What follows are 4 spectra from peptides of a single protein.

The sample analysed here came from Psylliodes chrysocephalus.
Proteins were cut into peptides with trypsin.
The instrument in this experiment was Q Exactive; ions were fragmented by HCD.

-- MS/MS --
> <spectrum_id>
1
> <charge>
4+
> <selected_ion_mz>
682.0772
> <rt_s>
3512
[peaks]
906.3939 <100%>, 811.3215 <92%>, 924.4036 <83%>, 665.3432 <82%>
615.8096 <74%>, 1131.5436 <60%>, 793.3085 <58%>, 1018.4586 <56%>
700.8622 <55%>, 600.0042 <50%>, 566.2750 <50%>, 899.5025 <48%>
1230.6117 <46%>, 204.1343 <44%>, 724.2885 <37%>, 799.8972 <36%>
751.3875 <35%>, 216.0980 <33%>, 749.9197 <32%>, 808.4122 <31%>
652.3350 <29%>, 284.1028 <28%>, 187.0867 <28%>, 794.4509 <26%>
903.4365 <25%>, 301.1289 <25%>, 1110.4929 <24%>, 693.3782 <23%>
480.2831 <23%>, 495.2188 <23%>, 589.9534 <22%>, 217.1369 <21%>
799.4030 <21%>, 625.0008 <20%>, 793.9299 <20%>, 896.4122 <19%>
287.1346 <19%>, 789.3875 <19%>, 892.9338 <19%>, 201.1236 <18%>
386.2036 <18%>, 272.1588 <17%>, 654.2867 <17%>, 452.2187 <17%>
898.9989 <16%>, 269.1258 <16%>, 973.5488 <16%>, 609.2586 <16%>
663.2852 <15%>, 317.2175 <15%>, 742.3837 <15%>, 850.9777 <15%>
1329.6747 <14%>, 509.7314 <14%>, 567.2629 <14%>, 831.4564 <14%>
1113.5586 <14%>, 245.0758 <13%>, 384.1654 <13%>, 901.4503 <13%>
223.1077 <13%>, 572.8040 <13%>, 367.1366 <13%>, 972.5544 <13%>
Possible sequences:
* DEIHNDSIWNTAVVIDNHGDYLGK - 0.99
Fragment assignments: 204.1343 -> y2 +GK, 317.2175 -> y3 +L, 480.2831 -> y4 +Y, 652.3350 -> y6 +GD, 789.3875 -> y7 +H, 903.4365 -> y8 +N, 452.2187 -> y8 2+, 1018.4586 -> y9 +D, 509.7314 -> y9 2+, 1131.5436 -> y10 +I, 566.2750 -> y10 2+, 1230.6117 -> y11 +V, 615.8096 -> y11 2+, 1329.6747 -> y12 +V, 665.3432 -> y12 2+, 700.8622 -> y13 2+ +A, 751.3875 -> y14 2+ +T, 808.4122 -> y15 2+ +N, 901.4503 -> y16 2+ +W, 245.0758 -> b2 +DE, 495.2188 -> b4 +IH, 609.2586 -> b5 +N, 724.2885 -> b6 +D, 811.3215 -> b7 +S, 924.4036 -> b8 +I, 1110.4929 -> b9 +W, 663.2852 -> b11 2+ +NT, 742.3837 -> y14-H2O 2+, 799.4030 -> y15-H2O 2+, 799.8972 -> y15-NH3 2+, 892.9338 -> y16-NH3 2+, 793.3085 -> b7-H2O, 906.3939 -> b8-H2O, 654.2867 -> b11-H2O 2+, 896.4122 -> a8, 201.1236 -> SI internal, 216.0980 -> NT internal, 269.1258 -> NTA-H2O internal, 272.1588 -> TAV internal, 287.1346 -> NTA internal, 301.1289 -> WN internal, 367.1366 -> HND internal, 386.2036 -> NTAV internal

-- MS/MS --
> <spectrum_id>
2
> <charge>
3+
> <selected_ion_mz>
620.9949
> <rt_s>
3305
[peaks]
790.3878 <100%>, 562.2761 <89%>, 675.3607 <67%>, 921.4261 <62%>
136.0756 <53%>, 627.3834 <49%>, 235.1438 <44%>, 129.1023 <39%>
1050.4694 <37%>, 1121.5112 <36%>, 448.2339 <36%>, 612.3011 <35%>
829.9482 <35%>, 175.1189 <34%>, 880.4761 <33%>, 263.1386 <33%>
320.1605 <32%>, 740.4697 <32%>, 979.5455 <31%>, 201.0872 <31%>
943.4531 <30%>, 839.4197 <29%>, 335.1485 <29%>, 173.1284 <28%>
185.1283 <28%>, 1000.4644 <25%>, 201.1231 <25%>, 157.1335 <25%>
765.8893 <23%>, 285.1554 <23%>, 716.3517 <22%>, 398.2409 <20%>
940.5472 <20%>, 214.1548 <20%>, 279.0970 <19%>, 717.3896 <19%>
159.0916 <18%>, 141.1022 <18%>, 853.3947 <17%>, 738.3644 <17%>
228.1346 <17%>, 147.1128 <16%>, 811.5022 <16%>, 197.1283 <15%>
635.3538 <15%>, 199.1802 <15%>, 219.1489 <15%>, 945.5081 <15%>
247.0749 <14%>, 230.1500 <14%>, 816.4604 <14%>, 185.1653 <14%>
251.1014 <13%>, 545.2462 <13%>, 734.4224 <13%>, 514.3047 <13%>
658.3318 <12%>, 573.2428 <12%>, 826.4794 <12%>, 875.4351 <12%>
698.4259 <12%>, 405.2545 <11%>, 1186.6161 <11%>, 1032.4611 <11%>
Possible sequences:
* TKNGLLIAEMDLNLC(cam)R - 0.99
Fragment assignments: 175.1189 -> y1 +R, 335.1485 -> y2 +C(cam), 448.2339 -> y3 +L, 562.2761 -> y4 +N, 675.3607 -> y5 +L, 790.3878 -> y6 +D, 921.4261 -> y7 +M, 1050.4694 -> y8 +E, 1121.5112 -> y9 +A, 230.1500 -> b2 +TK, 627.3834 -> b6, 740.4697 -> b7 +I, 811.5022 -> b8 +A, 940.5472 -> b9 +E, 1186.6161 -> b11 +MD, 545.2462 -> y4-NH3, 658.3318 -> y5-NH3, 1032.4611 -> y8-H2O, 157.1335 -> IA-CO internal, 185.1283 -> IA internal, 201.0872 -> AE internal, 228.1346 -> LN internal, 247.0749 -> MD internal, 285.1554 -> NGL internal, 398.2409 -> NGLL internal

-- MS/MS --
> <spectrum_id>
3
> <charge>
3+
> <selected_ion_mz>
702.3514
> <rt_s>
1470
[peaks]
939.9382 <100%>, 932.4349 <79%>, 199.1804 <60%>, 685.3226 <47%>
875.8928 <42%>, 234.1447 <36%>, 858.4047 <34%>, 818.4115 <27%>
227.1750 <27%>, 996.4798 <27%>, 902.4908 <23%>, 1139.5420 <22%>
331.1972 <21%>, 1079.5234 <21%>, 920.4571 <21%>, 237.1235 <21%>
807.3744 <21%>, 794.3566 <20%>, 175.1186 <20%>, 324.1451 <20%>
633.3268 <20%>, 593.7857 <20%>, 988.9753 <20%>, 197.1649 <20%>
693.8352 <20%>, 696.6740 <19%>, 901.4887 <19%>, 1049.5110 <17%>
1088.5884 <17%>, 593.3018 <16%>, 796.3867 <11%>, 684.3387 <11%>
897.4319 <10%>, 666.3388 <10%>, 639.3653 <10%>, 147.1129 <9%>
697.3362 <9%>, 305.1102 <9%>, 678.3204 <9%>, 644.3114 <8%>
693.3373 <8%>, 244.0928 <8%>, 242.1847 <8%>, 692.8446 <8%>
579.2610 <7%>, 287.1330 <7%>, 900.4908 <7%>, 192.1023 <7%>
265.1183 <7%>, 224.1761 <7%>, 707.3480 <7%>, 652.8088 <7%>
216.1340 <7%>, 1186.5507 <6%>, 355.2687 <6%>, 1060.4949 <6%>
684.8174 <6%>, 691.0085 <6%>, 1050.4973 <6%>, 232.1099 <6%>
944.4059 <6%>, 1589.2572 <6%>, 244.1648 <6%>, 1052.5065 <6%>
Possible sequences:
* KILYGNETHEIEVSEESK - 0.99
Fragment assignments: 147.1129 -> y1 +K, 234.1447 -> y2 +S, 579.2610 -> y5 +SEE, 678.3204 -> y6 +V, 807.3744 -> y7 +E, 920.4571 -> y8 +I, 1049.5110 -> y9 +E, 1186.5507 -> y10 +H, 593.7857 -> y10 2+, 644.3114 -> y11 2+ +T, 794.3566 -> y14 2+ +GNE, 875.8928 -> y15 2+ +Y, 932.4349 -> y16 2+ +L, 988.9753 -> y17 2+ +I, 242.1847 -> b2 +KI, 355.2687 -> b3 +L, 593.3018 -> b10 2+, 216.1340 -> y2-H2O, 224.1761 -> b2-H2O, 901.4887 -> b8-H2O, 696.6740 -> prec-NH3 3+

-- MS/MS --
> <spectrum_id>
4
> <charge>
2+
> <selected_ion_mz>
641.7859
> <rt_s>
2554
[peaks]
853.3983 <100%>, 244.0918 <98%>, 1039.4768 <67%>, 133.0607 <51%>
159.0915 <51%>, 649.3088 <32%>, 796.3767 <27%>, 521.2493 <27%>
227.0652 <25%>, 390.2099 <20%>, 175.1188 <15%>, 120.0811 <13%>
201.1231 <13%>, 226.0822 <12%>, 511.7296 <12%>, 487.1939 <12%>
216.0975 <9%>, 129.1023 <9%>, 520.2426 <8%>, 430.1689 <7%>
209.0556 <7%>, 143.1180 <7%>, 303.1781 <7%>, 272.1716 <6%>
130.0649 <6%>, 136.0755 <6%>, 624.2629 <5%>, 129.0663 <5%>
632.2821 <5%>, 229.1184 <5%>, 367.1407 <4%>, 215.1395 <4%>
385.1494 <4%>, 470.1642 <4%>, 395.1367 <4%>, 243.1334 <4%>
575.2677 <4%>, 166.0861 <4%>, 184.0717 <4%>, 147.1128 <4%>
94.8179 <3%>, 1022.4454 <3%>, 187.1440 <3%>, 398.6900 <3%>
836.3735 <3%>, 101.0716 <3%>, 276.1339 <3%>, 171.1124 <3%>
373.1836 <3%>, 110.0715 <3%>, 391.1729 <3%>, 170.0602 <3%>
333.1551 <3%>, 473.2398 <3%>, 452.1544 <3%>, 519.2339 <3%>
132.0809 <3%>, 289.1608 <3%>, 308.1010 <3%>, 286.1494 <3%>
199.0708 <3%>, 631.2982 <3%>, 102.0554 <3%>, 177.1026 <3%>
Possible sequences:
* DQWGFQMSQR - 0.99
Fragment assignments: 175.1188 -> y1 +R, 303.1781 -> y2 +Q, 390.2099 -> y3 +S, 521.2493 -> y4 +M, 649.3088 -> y5 +Q, 796.3767 -> y6 +F, 398.6900 -> y6 2+, 853.3983 -> y7 +G, 1039.4768 -> y8 +W, 520.2426 -> y8 2+, 244.0918 -> b2 +DQ, 430.1689 -> b3 +W, 487.1939 -> b4 +G, 286.1494 -> y2-NH3, 373.1836 -> y3-NH3, 631.2982 -> y5-H2O, 632.2821 -> y5-NH3, 836.3735 -> y7-NH3, 1022.4454 -> y8-NH3, 511.7296 -> y8-NH3 2+, 575.2677 -> y9-H2O 2+, 226.0822 -> b2-H2O, 227.0652 -> b2-NH3, 470.1642 -> b4-NH3, 216.0975 -> a2, 276.1339 -> FQ internal, 333.1551 -> GFQ internal, 519.2339 -> QWGF internal, 101.0716 -> imm. Q, 120.0811 -> imm. F, 159.0915 -> imm. W

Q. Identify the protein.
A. Beta-ureidopropionase (PSYICH_LOCUS4799, A0A9P0G6J3).

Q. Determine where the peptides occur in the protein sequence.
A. KILYGNETHEIEVSEESK (27-44), DEIHNDSIWNTAVVIDNHGDYLGK (171-194), TKNGLLIAEMDLNLCR (332-347), DQWGFQMSQR (351-360).

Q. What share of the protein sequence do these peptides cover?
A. The sequence coverage is 68 of 385 residues, equal to 18%.